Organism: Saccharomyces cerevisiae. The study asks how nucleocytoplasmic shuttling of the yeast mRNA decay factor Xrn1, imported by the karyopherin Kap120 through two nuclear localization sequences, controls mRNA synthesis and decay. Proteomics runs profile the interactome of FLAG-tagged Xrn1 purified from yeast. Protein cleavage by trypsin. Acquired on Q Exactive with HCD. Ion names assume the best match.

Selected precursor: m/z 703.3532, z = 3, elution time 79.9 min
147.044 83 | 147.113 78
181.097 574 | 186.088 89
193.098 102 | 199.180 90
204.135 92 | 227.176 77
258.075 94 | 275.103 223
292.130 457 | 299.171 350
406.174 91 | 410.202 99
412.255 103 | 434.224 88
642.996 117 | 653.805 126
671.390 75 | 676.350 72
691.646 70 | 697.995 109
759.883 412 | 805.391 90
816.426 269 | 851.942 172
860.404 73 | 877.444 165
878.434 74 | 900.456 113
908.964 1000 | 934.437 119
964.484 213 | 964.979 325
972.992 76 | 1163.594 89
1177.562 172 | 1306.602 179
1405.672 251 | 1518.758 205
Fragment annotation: [(147.113, "y1"), (434.224, "y3"), (676.350, "y5"), (805.391, "y6"), (934.437, "y7"), (1177.562, "y9"), (1306.602, "y10"), (653.805, "y10²⁺"), (1405.672, "y11"), (1518.758, "y12"), (759.883, "y12²⁺"), (816.426, "y13²⁺"), (851.942, "y14²⁺"), (908.964, "y15²⁺"), (972.992, "y16²⁺"), (292.130, "b2"), (406.174, "b3"), (900.456, "y15-NH3²⁺"), (964.484, "y16-NH3²⁺"), (275.103, "b2-NH3"), (186.088, "int NA"), (199.180, "int II-CO"), (227.176, "int II"), (299.171, "int NAI"), (412.255, "int NAII"), (964.979, "y16-NH3²⁺+i")]
Leading candidate: YQNAIIVEDKEELETE[Carbamidomethyl]K
Match probability: 0.50
Other contenders: YQNAIIVEDKEELETEK[Carbamidomethyl] (confidence 0.25)
These differ only in where the modification sits.
Observed mass: 2107.038 Da